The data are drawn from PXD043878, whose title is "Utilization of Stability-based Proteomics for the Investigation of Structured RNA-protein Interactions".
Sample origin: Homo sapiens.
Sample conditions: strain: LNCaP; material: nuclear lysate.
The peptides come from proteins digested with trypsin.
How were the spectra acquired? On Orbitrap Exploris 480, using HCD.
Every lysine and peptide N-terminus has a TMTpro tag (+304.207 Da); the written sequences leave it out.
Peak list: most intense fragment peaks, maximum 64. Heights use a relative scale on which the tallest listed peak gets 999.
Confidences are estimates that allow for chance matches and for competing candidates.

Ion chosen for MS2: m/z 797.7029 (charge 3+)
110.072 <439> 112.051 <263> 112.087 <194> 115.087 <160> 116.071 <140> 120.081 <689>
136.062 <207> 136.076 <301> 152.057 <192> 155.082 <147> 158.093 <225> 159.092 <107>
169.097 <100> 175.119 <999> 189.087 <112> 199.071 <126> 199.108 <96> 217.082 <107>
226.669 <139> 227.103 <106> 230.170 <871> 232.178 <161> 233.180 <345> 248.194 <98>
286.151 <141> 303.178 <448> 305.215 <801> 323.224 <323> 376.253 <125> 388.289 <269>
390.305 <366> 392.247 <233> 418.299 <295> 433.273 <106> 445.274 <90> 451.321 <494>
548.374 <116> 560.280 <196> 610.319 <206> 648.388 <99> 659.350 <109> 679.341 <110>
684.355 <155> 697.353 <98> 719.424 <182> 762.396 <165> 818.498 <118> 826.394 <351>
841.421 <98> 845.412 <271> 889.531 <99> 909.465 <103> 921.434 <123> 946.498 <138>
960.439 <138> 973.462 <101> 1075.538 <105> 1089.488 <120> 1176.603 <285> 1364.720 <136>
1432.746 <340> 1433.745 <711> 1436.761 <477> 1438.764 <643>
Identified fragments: 175.119 [y1+]; 303.178 [y2+]; 560.280 [y4+]; 659.350 [y5+]; 845.412 [y7+]; 960.439 [y8+]; 1089.488 [y9+]; 376.253 [b1+]; 610.319 [b3+]; 697.353 [b4+]; 826.394 [b5+]; 973.462 [b6+]; 158.093 [y1-NH3+]; 286.151 [y2-NH3+]; 445.274 [b2-H2O+]; 679.341 [b4-H2O+]; 762.396 [b5-CH4SO+]; 909.465 [b6-CH4SO+]; 112.087 [immonium R-NH3]; 120.081 [immonium F]; 305.215 [cleaved tag]
Candidate sequences:
1) ASM[Oxidation]SEFLESEDGEVEQQR (very high)
PTMs: oxidation on M3
Monoisotopic mass: 2390.0868 Da
Precursor error: +0.0 ppm
Bonds covered: 12 of 17
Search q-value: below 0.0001
Organism: Homo sapiens
Neutral mass: 2390.087 Da
Stretches of unproven order: S2-M3, L7-S9, G12-E13, E15-Q16